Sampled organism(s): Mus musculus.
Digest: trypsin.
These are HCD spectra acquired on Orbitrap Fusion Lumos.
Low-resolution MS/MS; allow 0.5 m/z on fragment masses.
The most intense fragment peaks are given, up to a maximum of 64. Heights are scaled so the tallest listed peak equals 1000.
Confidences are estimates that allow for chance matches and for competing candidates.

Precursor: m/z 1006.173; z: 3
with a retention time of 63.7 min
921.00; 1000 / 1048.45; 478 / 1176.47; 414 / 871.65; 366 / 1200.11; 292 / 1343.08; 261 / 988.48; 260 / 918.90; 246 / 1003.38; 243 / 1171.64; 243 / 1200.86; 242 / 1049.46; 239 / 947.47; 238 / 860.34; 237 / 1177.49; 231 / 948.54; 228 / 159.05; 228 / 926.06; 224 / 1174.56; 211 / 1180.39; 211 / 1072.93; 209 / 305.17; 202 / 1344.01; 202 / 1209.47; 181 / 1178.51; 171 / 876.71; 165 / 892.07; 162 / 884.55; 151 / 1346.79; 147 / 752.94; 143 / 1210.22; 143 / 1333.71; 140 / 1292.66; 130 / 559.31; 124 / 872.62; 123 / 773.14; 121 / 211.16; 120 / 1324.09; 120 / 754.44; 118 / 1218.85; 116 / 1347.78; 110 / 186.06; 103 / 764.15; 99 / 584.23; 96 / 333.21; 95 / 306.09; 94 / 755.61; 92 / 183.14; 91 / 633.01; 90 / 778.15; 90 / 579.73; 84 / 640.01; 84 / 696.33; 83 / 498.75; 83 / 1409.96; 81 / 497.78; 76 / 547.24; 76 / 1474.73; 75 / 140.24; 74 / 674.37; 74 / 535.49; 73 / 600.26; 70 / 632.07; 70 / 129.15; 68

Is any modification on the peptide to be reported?
No.

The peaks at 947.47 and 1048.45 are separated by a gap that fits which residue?
The residue matching the gap of 100.98 is threonine (T), residue mass 101.05.

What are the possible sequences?
1) GAGFPSTPVGKSPMVEQAVQTSSVDNLNAK (confidence 99%)

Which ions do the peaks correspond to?
559.31 (y5), 674.37 (y6), 860.34 (y8), 947.47 (y9), 1048.45 (y10), 1176.47 (y11), 1474.73 (y14), 1200.11 (y23(2+)), 186.06 (b3), 333.21 (b4), 871.65 (b18(2+)), 921.00 (b19(2+)), 600.26 (b7-H2O), 1343.08 (b27(2+) or y26(2+)), 1049.46 (y10 iso1), 1177.49 (y11 iso1)

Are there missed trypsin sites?
The count is 1, after K11.